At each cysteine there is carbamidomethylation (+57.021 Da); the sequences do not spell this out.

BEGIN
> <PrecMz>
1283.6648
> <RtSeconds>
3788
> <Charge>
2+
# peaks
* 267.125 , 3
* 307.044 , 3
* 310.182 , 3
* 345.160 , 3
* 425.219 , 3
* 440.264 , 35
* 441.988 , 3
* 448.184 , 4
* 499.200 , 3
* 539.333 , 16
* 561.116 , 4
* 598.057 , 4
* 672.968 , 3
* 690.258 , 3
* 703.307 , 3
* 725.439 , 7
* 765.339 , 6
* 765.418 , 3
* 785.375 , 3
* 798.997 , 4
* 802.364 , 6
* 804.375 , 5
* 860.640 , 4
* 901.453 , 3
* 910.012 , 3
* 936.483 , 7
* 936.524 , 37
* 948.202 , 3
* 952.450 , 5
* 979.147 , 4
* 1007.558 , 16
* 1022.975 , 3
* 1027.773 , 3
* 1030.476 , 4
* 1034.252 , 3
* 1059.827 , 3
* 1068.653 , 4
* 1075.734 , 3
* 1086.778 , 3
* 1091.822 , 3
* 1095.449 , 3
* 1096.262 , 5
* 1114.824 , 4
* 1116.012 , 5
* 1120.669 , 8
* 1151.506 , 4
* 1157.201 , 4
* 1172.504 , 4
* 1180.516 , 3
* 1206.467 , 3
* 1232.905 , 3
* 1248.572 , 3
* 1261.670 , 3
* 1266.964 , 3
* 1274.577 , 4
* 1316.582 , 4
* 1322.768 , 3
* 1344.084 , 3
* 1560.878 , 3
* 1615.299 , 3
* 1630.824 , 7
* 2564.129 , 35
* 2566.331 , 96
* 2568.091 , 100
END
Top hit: SVVCEGAVVESESILAPNSVVPPAR [very likely, 90%]
Modifications: only the fixed ones | Mass error: +1.6 ppm | Neutral mass: 2565.315 Da | Residues the ladder does not order: S1-A7, S11-I14, P17-N18, S19-V20, P22-R25
Labelled peaks:
440.26,y4+
539.33,y5+
703.31,b7+
725.44,y7+
802.36,b8+
901.45,b9+
936.52,y9+
1007.56,y10+
1030.48,b10+
1120.67,y11+
1630.82,b16+
2566.33,parent+

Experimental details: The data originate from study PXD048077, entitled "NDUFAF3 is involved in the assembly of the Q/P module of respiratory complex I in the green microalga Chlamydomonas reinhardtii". Derived from Chlamydomonas reinhardtii. The study asks how mitochondrial complex I, including the ferredoxin bridge and carbonic anhydrase domain, is assembled in Chlamydomonas reinhardtii, focusing on the assembly factor NDUFAF3. Mitochondria from a strain with C-terminally 3xFLAG-tagged NDUFAF3 were used for anti-FLAG immunoprecipitations, compared with wild-type mitochondria. Protein G immunoprecipitations with or without TYKY antibodies were also run, and interacting proteins were identified by mass spectrometry. Purified mitochondria lysed in DDM/Triton buffer; FLAG or Protein G (anti-TYKY) immunoprecipitation; eluates reduced, alkylated, trypsin digested; nanoElute 2 on Aurora C18 column, 70 min gradient, TIMS-TOF Pro 2, DDA. The sample: material: purified mitochondria; extract: immunoprecipitation eluate. The peptides result from digestion with trypsin. The spectra were recorded on Q Exactive.